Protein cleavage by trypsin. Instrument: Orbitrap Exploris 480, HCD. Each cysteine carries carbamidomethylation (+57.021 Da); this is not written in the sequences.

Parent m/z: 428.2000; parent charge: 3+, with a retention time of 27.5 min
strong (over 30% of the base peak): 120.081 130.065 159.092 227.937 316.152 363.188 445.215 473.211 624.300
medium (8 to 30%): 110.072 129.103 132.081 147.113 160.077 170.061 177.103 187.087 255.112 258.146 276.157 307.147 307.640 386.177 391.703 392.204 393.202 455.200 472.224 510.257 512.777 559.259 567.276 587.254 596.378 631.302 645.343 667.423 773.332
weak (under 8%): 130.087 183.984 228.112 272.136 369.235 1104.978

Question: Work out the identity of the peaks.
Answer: 624.300 y6 | 473.211 b4 | 159.092 imm(W) | 363.188 y3 | 120.081 imm(F) | 445.215 a4 | 386.177 b3 | 567.276 y5 | 129.103 y1-H2O | 455.200 b4-H2O | 510.257 y4 | 147.113 y1 | 276.157 y2 | 258.146 y2-H2O | 773.332 b7 | 255.112 b2-NH3 | 272.136 b2 | 130.087 y1-NH3

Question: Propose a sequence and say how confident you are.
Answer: DRNSWGGFSEK
Est. probability: 99%

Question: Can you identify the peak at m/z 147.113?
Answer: m/z 147.113 corresponds to y1, i.e. the last residue (K), charge 1+.

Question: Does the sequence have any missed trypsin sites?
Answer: The number of missed sites is 1: after R2.

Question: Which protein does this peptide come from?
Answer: Atlastin-1 (Atl1, Q8BH66, Mus musculus), residues 7 to 17; the same sequence is also encoded elsewhere (other genes: 1).